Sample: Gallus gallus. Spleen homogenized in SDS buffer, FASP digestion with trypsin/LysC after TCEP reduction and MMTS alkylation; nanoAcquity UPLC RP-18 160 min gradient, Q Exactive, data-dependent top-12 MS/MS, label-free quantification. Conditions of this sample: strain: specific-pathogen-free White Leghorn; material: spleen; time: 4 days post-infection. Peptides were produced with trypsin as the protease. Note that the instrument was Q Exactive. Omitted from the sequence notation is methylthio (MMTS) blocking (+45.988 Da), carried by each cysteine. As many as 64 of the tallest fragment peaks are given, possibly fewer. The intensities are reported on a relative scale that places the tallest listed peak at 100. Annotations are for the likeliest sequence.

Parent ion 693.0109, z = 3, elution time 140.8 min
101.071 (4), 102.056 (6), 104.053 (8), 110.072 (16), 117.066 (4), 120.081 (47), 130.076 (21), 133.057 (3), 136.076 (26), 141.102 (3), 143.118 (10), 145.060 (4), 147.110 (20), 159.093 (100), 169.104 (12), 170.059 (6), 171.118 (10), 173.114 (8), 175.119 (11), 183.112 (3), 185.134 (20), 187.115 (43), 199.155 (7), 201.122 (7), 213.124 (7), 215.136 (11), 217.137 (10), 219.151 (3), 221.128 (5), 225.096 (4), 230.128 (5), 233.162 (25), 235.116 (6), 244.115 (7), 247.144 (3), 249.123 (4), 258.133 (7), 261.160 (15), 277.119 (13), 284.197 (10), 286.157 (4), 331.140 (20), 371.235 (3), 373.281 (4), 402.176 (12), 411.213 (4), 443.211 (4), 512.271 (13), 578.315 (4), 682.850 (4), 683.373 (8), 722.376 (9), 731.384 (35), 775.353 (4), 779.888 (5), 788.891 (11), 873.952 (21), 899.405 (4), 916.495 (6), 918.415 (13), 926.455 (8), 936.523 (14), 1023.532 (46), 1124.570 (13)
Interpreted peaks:
  373.281 y3
  936.523 y8
  512.271 y9^2
  682.850 y12^2
  731.384 y13^2
  788.891 y14^2
  873.952 y16^2
  145.060 b2
  331.140 b3
  402.176 b4
  722.376 y13-H2O^2
  779.888 y14-H2O^2
  899.405 b9-H2O
  117.066 a2
  225.096 internal HS
  104.053 imm M
  110.072 imm H
  120.081 imm F
  136.076 imm Y
  159.093 imm W
First choice: SGWAVDPFGHSPTMAYLLK
Estimated probability: 0.99
Also possible: none close
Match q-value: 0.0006 | Taxon: Gallus gallus | Observed mass: 2076.011 Da | Residues whose order the peaks leave open: S1-G2, F8-H10, P12-Y16, L17-K19